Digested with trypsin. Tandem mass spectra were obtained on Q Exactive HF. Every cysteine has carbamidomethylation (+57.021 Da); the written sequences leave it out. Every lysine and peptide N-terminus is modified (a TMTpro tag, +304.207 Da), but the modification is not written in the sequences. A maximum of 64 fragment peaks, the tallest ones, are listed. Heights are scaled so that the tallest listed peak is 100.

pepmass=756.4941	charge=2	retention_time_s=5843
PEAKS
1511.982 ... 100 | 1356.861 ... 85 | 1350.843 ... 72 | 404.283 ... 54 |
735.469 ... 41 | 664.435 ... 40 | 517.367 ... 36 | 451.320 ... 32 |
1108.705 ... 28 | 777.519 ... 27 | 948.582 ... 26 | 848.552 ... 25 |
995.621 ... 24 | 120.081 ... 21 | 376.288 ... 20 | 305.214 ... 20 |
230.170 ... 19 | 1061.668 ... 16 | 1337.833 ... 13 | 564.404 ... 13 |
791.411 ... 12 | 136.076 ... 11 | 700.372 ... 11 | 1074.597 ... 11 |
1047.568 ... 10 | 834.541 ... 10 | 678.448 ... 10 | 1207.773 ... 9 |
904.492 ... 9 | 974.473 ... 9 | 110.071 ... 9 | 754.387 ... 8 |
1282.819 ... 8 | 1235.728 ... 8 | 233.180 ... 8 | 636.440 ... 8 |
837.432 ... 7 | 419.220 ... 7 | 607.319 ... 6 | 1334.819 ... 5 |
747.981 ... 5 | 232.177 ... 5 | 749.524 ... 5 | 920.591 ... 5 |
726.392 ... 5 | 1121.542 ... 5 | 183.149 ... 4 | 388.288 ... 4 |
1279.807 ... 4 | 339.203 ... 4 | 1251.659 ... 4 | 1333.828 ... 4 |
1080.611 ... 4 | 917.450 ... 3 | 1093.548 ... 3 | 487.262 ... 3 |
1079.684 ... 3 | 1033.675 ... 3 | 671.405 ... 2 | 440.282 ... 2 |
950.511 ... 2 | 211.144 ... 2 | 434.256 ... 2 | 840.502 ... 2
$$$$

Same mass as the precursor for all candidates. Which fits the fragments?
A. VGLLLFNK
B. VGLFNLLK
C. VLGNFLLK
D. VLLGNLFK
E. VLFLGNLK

VLFLGNLK, labeled E. Matched b and y ions per candidate: 4 for A, 6 for B, 8 for C, 6 for D and 14 for E.

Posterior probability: 99%
What each peak is: p (1511.98), b_1 (404.28), y_4 (735.47), b_3 (664.44), b_2 (517.37), y_1 (451.32), y_7 (1108.71), b_4 (777.52), b_6 (948.58), y_5 (848.55), y_6 (995.62), F immonium (120.08), a_1 (376.29), cleaved tag (305.21), b_7 (1061.67), y_2 (564.40), b_5 (834.54), y_3 (678.45), a_3 (636.44), p-NH3^2+ (747.98), a_4 (749.52), a_6 (920.59), a_7 (1033.68)